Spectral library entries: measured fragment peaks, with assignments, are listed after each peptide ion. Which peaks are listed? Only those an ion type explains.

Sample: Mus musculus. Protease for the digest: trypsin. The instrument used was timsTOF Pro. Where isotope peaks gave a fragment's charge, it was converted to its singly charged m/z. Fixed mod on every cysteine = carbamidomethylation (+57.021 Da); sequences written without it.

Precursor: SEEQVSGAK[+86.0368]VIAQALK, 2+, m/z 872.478
331.231 <2> "y3"
346.124 <2> "b3"
459.294 <3> "y4"
474.182 <8> "b4"
530.327 <7> "y5"
545.257 <2> "a5"
556.231 <2> "b5-NH3"
573.249 <13> "b5"
642.270 <3> "b6-H2O"
643.259 <1> "b6-NH3"
643.411 <5> "y6"
660.281 <6> "b6"
699.294 <2> "b7-H2O"
788.337 <4> "b8"
956.613 <5> "y8"
1002.471 <4> "b9"
1027.657 <1> "y9"
1084.677 <4> "y10"
1101.547 <2> "b10"
1171.701 <16> "y11"
1214.632 <2> "b11"
1270.776 <2> "y12"
1398.831 <3> "y13"
1527.873 <5> "y14"
1743.943 <100> "precursor"
Chance of being right: 0.90

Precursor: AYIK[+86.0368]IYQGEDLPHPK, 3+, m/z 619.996
235.110 <5> "b2"
348.190 <5> "b3"
478.274 <14> "y4"
562.324 <24> "b4"
591.364 <9> "y5"
592.295 <6> "y10^2"
647.409 <12> "a5"
648.832 <11> "y11^2"
675.403 <14> "b5"
706.392 <7> "y6"
803.934 <4> "y13-NH3^2"
838.460 <13> "b6"
892.455 <43> "y8"
1003.481 <6> "y9-NH3"
1020.514 <4> "y9"
1183.557 <3> "y10"
1493.774 <10> "y12-NH3"
1510.794 <60> "y12"
1623.874 <100> "y13"
Chance of being right: 0.90